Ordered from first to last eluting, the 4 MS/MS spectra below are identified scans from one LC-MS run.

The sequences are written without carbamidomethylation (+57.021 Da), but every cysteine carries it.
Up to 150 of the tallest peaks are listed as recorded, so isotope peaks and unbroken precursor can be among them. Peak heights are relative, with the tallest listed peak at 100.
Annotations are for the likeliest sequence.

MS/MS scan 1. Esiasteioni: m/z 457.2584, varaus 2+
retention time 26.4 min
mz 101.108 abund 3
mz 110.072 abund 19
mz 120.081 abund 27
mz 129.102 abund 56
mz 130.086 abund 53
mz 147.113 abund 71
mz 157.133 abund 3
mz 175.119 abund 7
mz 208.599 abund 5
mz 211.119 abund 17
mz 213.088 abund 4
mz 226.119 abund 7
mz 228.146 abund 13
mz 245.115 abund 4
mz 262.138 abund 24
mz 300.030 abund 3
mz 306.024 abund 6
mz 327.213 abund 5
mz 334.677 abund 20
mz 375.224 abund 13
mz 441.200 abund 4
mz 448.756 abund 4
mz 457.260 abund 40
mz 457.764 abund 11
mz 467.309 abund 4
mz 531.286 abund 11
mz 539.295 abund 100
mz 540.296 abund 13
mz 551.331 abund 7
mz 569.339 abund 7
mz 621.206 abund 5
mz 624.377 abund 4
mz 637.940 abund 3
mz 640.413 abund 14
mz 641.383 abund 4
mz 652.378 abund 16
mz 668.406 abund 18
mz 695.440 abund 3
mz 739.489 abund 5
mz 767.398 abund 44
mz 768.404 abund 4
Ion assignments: y1 147.11, y2 262.14, y3 375.22, b2 228.15, b3 327.21, b5 539.30, b6 652.38, b7 767.40, y1-H2O 129.10, y1-NH3 130.09, y2-NH3 245.12, b2-NH3 211.12, prec²⁺ 457.26, int PD 213.09, int PDLD 441.20, imm. K 101.11, prec²⁺ M+1 457.76, b5 M+1 540.30, b7 M+1 768.40
Ranking: {"ARVPDLDK": 0.99}
Theoretical neutral mass: 912.5029 Da; Organism: Homo sapiens; Precursor neutral mass: 912.502 Da; Order taken from the database: A1-R2, P4-D5

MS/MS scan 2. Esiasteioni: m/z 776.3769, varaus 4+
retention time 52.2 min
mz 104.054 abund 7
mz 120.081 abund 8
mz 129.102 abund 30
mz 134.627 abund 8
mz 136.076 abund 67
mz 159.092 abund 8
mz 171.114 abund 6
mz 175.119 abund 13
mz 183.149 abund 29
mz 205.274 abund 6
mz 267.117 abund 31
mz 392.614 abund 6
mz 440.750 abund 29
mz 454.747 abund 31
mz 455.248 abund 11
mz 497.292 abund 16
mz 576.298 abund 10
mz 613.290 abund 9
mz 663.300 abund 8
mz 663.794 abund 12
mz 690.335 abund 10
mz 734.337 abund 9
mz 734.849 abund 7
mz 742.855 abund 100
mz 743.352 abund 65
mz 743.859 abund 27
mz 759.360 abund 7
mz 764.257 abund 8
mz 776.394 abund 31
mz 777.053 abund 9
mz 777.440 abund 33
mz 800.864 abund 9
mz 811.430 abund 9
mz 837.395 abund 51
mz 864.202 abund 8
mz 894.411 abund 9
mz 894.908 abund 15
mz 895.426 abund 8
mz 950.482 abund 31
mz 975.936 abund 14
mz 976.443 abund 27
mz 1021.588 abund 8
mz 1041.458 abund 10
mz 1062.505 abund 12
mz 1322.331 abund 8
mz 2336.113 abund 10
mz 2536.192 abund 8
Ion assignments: y1 175.12, y4 576.30, y5 690.34, y6 837.40, y7 950.48, y12²⁺ 742.86, y15²⁺ 894.41, y16²⁺ 975.94, y17²⁺ 1041.46, b6 811.43, b7²⁺ 454.75, b8 1021.59, y12-NH3²⁺ 734.34, imm. M 104.05, imm. F 120.08, imm. Y 136.08, b7²⁺ M+1 455.25, y12²⁺ M+1 743.35, y12²⁺ M+2 743.86, y15²⁺ M+1 894.91, y16²⁺ M+1 976.44
Ranking: {"KYKVEYPIMYSTDPENGHIFNCIQR": 0.90}
Theoretical neutral mass: 3101.4739 Da; Organism: Homo sapiens; Precursor neutral mass: 3101.478 Da; Order taken from the database: K1-Y6, S11-D13, P14-H18, C22-Q24

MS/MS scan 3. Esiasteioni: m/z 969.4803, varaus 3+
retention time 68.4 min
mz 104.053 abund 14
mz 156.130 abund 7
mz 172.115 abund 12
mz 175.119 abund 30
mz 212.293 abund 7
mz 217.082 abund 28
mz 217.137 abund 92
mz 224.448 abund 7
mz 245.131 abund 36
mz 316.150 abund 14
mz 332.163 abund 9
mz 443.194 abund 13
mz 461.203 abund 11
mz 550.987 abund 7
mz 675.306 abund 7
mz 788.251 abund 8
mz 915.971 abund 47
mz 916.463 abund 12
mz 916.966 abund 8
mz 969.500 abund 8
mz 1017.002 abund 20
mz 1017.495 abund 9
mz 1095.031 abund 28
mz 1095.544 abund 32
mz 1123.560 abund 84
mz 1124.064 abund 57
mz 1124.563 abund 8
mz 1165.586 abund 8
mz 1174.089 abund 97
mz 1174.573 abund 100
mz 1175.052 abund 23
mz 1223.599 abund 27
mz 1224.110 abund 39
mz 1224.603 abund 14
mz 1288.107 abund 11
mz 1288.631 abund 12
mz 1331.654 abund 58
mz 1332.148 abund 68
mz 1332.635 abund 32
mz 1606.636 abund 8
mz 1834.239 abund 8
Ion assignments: y1 175.12, y15²⁺ 915.97, y17²⁺ 1017.00, y19²⁺ 1095.03, y20²⁺ 1123.56, y21²⁺ 1174.09, y22²⁺ 1223.60, y24²⁺ 1331.65, b2 245.13, b3 332.16, b4 461.20, y21-NH3²⁺ 1165.59, b4-H2O 443.19, a2 217.14, int SE 217.08, int SEV 316.15, imm. M 104.05, y20²⁺ M+1 1124.06, y20²⁺ M+2 1124.56, y22²⁺ M+1 1224.11, y22²⁺ M+2 1224.60, y24²⁺ M+1 1332.15
Ranking: {"MISEVTGGVSDTISYRDFVNMMLGKR": 0.90}
Theoretical neutral mass: 2905.4136 Da; Organism: Homo sapiens; Precursor neutral mass: 2905.419 Da; Order taken from the database: M1-I2, G8-V9, S10-D11, T12-K25

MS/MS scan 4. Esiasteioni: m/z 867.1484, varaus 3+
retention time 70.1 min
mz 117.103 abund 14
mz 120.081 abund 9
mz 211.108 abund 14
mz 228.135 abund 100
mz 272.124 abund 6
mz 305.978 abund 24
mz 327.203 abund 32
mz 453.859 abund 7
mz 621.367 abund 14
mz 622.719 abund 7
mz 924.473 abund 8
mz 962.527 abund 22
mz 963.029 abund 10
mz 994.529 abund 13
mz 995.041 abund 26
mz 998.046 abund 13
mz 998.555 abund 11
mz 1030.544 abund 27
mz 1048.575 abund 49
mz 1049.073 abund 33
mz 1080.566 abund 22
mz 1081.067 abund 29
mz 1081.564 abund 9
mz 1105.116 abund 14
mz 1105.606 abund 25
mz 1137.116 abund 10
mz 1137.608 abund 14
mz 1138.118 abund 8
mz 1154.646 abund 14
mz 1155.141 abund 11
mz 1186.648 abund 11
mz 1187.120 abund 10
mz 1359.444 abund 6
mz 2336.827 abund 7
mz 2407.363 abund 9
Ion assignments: y10²⁺ 621.37, y18²⁺ 994.53, y20²⁺ 1080.57, y21²⁺ 1137.12, b2 228.14, b3 327.20, b12 1186.65, y18-CH4SO²⁺ 962.53, y20-CH4SO²⁺ 1048.58, y21-CH4SO²⁺ 1105.12, b2-NH3 211.11, y18-CH4SO²⁺ M+1 963.03, y20-CH4SO²⁺ M+1 1049.07, y20²⁺ M+1 1081.07, y20²⁺ M+2 1081.56, y21²⁺ M+1 1137.61, y21²⁺ M+2 1138.12
Ranking: {"VQVLTAGSLM(+15.99)GLGDIISQQLVERR": 0.90}
Theoretical neutral mass: 2598.4163 Da; Organism: Homo sapiens; Precursor neutral mass: 2598.423 Da; Order taken from the database: V1-Q2, T5-A6, G7-L12, G13-D14, I15-R24

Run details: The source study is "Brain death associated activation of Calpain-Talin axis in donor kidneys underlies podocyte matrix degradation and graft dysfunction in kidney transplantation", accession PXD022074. organism=Homo sapiens. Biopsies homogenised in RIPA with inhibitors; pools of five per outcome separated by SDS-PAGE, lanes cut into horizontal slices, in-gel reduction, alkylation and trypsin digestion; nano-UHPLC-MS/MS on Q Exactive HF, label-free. Recorded for this sample: run type: fraction series; material: kidney cortex biopsy, pooled; fraction: gel slice 22. Digestion of the proteins employed trypsin. For these measurements the instrument was Q Exactive HF.